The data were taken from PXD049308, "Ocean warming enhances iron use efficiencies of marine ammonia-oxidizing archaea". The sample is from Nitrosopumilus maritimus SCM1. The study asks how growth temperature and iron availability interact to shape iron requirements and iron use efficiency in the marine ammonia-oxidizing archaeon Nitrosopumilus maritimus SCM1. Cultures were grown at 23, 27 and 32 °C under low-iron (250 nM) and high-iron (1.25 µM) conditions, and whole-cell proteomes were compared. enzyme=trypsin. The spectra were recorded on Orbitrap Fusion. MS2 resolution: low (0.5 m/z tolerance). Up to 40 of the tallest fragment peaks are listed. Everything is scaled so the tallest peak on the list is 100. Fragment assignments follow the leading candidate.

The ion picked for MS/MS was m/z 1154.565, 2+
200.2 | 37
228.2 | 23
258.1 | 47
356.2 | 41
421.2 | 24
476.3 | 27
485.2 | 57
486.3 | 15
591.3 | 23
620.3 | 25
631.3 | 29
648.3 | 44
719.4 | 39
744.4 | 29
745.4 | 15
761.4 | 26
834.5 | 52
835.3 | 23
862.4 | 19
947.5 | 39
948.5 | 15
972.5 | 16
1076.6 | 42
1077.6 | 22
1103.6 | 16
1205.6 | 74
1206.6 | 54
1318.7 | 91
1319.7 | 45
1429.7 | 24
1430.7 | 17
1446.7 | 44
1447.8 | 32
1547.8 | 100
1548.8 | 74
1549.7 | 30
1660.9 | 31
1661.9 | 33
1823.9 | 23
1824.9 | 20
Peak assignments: 476.3 (y4), 591.3 (y5), 719.4 (y6), 834.5 (y7), 947.5 (y8), 1076.6 (y9), 1205.6 (y10), 1318.7 (y11), 1446.7 (y12), 1547.8 (y13), 1660.9 (y14), 1823.9 (y15), 228.2 (b2), 356.2 (b3), 485.2 (b4), 648.3 (b5), 761.4 (b6), 862.4 (b7), 1103.6 (b9), 1429.7 (y12-NH3), 631.3 (b5-NH3), 744.4 (b6-NH3), 972.5 (b8-H2O), 200.2 (a2), 620.3 (a5), 486.3 (b4 13C), 745.4 (b6-NH3 13C), 835.3 (y7 13C), 948.5 (y8 13C), 1077.6 (y9 13C), 1206.6 (y10 13C), 1319.7 (y11 13C), 1430.7 (y12-NH3 13C), 1447.8 (y12 13C), 1548.8 (y13 13C), 1661.9 (y14 13C), 1824.9 (y15 13C)
Proposed peptides: {"NLQEYLTQLEELDQDSLEK": "almost certain"}
Mods: none; Matched intensity: 93%; Cleavages seen: 14 of 18; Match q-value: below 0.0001; Protein: Periplasmic solute binding protein (Nmar_0328, A9A440); Observed mass: 2307.115 Da; Order not shown by the fragments: N1-L2, S16-K19